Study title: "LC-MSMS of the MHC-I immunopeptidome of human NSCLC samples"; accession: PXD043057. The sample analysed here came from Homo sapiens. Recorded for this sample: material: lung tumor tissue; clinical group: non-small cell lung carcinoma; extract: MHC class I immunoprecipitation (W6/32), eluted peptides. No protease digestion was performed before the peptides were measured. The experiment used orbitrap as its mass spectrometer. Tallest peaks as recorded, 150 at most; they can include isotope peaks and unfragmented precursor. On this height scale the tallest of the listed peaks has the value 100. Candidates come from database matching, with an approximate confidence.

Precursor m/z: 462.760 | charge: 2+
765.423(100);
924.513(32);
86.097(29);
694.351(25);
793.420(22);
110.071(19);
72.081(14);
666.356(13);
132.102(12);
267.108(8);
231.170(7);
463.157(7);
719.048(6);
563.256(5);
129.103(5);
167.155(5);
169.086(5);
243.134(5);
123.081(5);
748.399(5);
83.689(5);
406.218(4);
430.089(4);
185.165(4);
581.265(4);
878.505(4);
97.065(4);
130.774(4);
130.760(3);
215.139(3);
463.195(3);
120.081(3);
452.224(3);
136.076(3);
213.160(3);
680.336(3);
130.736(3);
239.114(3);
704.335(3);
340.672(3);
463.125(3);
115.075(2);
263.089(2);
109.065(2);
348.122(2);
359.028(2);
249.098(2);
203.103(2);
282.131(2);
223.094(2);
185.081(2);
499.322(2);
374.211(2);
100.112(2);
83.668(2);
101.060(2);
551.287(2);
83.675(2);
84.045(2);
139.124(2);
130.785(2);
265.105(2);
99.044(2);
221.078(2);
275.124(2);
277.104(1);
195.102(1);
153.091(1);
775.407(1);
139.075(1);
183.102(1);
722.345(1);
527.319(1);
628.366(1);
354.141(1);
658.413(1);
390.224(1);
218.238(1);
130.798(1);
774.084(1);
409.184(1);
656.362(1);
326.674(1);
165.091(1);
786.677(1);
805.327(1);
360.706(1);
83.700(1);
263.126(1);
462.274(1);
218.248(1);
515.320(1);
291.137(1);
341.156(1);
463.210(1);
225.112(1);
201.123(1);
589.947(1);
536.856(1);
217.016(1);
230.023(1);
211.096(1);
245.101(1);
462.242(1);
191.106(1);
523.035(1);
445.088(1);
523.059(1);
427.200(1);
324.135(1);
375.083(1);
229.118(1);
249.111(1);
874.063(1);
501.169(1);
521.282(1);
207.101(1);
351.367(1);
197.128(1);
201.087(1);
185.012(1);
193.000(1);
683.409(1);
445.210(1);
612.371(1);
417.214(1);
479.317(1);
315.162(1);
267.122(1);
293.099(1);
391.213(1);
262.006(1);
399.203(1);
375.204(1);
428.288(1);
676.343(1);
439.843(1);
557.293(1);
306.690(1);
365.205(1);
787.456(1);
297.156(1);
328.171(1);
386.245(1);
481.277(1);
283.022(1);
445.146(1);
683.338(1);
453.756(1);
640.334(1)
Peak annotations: 132.102 y1 +I, 231.170 y2 +V, 658.413 y6, 787.456 y7 +E, 267.108 b2 +HE, 452.224 b4 +GK, 581.265 b5 +E, 291.137 b5^2, 694.351 b6 +L, 793.420 b7 +V, 213.160 y2-H2O, 249.098 b2-H2O, 563.256 b5-H2O, 282.131 b5-H2O^2, 676.343 b6-H2O, 775.407 b7-H2O, 239.114 a2, 666.356 a6, 765.423 a7, 453.756 prec-H2O^2, 924.513 prec, 72.081 imm(V), 84.045 imm(E-H2O), 86.097 imm(L/I), 110.071 imm(H)
Putative peptide: HEGKELVI
Confidence: 99%
Elemental formula: C41H69N11O13
Protein's organism: Homo sapiens
Residues whose order the peaks leave open: G3-K4